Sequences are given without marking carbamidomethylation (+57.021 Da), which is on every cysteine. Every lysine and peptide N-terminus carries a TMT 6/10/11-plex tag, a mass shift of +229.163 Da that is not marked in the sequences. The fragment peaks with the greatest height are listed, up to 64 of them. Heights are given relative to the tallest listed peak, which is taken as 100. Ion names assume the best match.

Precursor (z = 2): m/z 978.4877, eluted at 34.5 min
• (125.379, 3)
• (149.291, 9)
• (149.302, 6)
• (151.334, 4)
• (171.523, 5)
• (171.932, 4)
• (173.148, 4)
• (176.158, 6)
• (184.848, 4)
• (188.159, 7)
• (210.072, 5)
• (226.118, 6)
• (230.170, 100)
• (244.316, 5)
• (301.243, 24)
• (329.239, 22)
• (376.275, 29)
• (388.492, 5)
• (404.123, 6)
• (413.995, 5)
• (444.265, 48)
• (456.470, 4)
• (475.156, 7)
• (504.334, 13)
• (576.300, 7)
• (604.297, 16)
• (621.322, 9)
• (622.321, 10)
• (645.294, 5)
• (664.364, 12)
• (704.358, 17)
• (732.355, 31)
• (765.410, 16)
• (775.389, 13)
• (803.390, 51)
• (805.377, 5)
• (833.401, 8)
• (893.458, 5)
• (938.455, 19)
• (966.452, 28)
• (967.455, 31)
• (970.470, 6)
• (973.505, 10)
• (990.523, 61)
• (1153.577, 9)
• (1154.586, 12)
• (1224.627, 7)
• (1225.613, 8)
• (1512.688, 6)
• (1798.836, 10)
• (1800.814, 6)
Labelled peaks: 376.275 y1+ +K; 504.334 y2+ +Q; 664.364 y3+ +C; 765.410 y4+ +T; 990.523 y6+ +PQ; 1153.577 y7+ +Y; 1224.627 y8+ +A; 329.239 b1+ +V; 444.265 b2+ +D; 604.297 b3+ +C; 732.355 b4+ +Q; 803.390 b5+ +A; 966.452 b6+ +Y; 973.505 y6-NH3+; 805.377 y11-H2O++; 301.243 a1+; 576.300 a3+; 704.358 a4+; 938.455 a6+; 226.118 int(PQ); 404.123 int(DCQ); 475.156 int(DCQA); 230.170 intact tag; 967.455 b6+ isotope; 1154.586 y7+ isotope
Proposed sequence: VDCQAYPQTCQK, 0.99
Matched intensity: 78%
Cleavages seen: 10 of 11
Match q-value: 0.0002
Observed mass: 1954.961 Da

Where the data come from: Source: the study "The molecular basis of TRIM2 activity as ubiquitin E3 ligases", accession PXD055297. The study's record names Homo sapiens and Mus musculus. Experimental condition: method: TMT isobaric labelling, high pH reversed-phase fractionation, nanoLC-MS/MS DDA; fraction: fraction 10. Protease for the digest: trypsin. The data were collected using HCD fragmentation.